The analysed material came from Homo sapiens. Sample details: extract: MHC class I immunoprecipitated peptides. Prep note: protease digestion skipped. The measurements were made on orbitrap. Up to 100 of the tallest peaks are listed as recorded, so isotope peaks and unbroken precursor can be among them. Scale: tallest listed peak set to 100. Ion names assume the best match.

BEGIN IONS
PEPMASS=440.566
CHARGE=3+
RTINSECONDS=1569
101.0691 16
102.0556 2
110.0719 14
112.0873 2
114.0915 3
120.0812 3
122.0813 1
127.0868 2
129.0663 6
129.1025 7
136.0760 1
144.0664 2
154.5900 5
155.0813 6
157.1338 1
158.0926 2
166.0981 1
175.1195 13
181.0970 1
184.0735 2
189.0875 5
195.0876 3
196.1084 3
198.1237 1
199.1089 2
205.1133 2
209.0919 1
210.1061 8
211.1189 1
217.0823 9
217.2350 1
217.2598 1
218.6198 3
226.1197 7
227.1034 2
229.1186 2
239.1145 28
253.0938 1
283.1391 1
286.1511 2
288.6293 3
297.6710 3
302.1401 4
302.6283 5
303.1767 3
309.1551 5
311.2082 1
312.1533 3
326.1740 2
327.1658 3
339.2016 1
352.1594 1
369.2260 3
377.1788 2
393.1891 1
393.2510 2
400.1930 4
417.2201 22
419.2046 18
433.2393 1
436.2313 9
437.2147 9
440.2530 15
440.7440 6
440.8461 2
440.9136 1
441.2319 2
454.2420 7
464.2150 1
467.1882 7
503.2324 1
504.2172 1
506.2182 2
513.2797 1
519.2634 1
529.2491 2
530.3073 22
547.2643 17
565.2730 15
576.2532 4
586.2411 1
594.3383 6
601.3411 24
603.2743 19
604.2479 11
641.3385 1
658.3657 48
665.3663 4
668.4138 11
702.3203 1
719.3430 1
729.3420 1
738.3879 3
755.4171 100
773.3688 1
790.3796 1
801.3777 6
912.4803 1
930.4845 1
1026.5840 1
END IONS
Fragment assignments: 110.0719 is imm H | 112.0873 is imm R-NH3 | 127.0868 is int. PG-CO | 129.0663 is int. GA | 155.0813 is int. PG | 158.0926 is y1-NH3 | 175.1195 is y1 | 181.0970 is int. TP-H2O | 198.1237 is int. QP-CO | 199.1089 is int. TP | 210.1061 is b4-H2O^2 | 211.1189 is a2 | 226.1197 is int. QP | 239.1145 is b2 | 283.1391 is b5^2 | 286.1511 is y2-NH3 | 303.1767 is y2 | 309.1551 is int. PTQ-H2O | 327.1658 is int. PTQ | 339.2016 is int. PGAL | 400.1930 is y3-NH3 | 417.2201 is y3 | 419.2046 is b4-H2O | 437.2147 is b4 | 513.2797 is y4-NH3 | 530.3073 is y4 | 547.2643 is b5-H2O | 565.2730 is b5 | 601.3411 is y5 | 641.3385 is y6-NH3 | 658.3657 is y6 | 702.3203 is b7-NH3 | 719.3430 is b7 | 738.3879 is y7-NH3 | 755.4171 is y7 | 773.3688 is b8-NH3 | 790.3796 is b8
Top candidate: HTPTQPGALNQR - 99%
Cleavages seen: 9 of 11 | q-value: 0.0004 | Protein: Basement membrane-specific heparan sulfate proteoglycan core protein (HSPG2, P98160) | Neutral mass: 1318.676 Da